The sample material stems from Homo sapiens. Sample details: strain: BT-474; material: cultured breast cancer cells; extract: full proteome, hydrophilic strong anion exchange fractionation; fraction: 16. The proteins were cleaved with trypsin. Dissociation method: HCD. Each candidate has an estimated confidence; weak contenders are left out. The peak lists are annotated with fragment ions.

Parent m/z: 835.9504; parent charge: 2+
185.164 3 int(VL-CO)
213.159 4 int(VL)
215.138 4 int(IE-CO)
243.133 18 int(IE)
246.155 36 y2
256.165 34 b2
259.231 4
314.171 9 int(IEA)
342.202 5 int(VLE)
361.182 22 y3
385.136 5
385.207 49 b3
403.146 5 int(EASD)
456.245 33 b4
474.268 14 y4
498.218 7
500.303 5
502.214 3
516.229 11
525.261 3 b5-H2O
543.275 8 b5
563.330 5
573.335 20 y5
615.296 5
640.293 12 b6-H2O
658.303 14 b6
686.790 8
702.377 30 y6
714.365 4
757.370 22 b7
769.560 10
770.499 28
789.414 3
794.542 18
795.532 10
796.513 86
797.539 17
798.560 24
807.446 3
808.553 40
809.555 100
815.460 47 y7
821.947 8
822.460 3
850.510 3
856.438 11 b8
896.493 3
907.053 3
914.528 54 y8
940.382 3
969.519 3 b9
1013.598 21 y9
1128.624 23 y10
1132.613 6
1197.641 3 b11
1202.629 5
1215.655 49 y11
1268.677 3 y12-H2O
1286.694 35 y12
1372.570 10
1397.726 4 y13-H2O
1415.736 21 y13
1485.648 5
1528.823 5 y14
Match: (carb)-VIEASDVVLEVLDAR (99%)
Modified residues: carbamylation on the N-terminus
Elemental formula: C72H123N19O26
Error: -1.4 ppm
Species: Homo sapiens
Neutral mass: 1669.886 Da
Stretches of unproven order: A14-R15